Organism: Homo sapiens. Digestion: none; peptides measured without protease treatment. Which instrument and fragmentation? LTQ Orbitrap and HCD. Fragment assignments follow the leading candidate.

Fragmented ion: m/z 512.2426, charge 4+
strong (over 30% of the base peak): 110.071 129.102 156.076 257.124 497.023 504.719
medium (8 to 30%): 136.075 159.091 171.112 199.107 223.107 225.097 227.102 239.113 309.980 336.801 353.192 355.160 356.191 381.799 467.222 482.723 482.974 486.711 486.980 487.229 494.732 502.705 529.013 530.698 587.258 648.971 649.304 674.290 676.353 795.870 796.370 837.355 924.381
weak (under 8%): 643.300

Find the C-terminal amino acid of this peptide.
Histidine, H.

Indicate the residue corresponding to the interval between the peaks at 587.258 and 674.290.
Subtraction gives 87.032, which matches the residue mass of serine (S) (87.032).

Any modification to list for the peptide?
No, none to report.

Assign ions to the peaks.
156.076 y1+, 257.124 y2+, 356.191 y3+, 587.258 y5+, 674.290 y6+, 837.355 y7+, 924.381 y8+, 795.870 y13++, 648.971 y16+++, 486.980 y16++++, 199.107 b2+, 239.113 y2-H2O+, 467.222 y4-NH3+, 171.112 a2+, 225.097 internal SH, 227.102 internal PE, 353.192 internal KSH, 355.160 internal PEQ, 110.071 immonium H, 136.075 immonium Y, 159.091 immonium W, 487.229 y16++++ isotope, 649.304 y16+++ isotope, 796.370 y13++ isotope

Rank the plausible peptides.
TPEQWKSHKSYSCQVTH - very high